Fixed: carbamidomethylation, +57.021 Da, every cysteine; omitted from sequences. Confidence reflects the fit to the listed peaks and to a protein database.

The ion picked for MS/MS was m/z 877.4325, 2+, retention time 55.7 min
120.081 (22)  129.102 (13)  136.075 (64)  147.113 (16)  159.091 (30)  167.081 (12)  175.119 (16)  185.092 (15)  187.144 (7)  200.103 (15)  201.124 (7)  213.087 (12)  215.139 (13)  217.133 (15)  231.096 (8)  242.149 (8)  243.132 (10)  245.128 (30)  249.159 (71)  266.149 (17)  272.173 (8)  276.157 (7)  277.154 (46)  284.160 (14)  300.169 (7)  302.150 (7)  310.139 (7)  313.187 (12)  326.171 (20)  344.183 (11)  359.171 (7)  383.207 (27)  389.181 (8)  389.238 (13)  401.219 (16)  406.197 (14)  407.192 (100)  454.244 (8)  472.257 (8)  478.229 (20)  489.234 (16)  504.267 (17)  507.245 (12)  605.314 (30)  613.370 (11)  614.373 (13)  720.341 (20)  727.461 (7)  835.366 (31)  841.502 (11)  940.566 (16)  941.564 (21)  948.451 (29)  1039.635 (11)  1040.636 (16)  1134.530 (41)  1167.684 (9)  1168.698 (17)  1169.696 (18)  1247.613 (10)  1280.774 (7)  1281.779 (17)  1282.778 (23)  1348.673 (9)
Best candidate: YLETLWLDN[+0.9840]TN[+0.9840]LEK
Estimated confidence: very strong, 99%
Runners-up: none in contention
Modifications: deamidation on N9 and deamidation on N11; Chemical formula: C80H120N16O28; Calculated monoisotopic mass: 1752.8458 Da; Error: +2.6 ppm; Matched intensity: 53%; Bond coverage: 12 of 13; Taxon: Homo sapiens; Stretches of unproven order: Y1-L2
Fragment ions: 249.159 a2 | 136.075 imm. Y | 277.154 b2 | 1134.530 y9 | 835.366 y7 | 605.314 y5 | 159.091 imm. W | 948.451 y8 | 383.207 internal TLW-H2O | 326.171 internal LET-H2O | 720.341 y6 | 504.267 y4 | 489.234 b4-H2O | 401.219 internal TLW | 147.113 y1 | 406.197 b3 | 215.139 internal TL | 389.238 y3 | 129.102 y1-H2O | 213.087 internal ET-H2O | 507.245 b4 | 344.183 internal LET | 1247.613 y10 | 243.132 internal LE | 1348.673 y11 | 231.096 internal ET | 272.173 internal LW-CO | 187.144 internal TL-CO | 300.169 internal LW | 276.157 y2

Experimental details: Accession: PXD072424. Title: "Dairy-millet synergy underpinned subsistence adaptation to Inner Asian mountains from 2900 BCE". Derived from Homo sapiens. The sample: material: dental calculus; extract: EDTA demineralization, FASP tryptic digest. Digestion protease: trypsin. The data come from Q Exactive HF.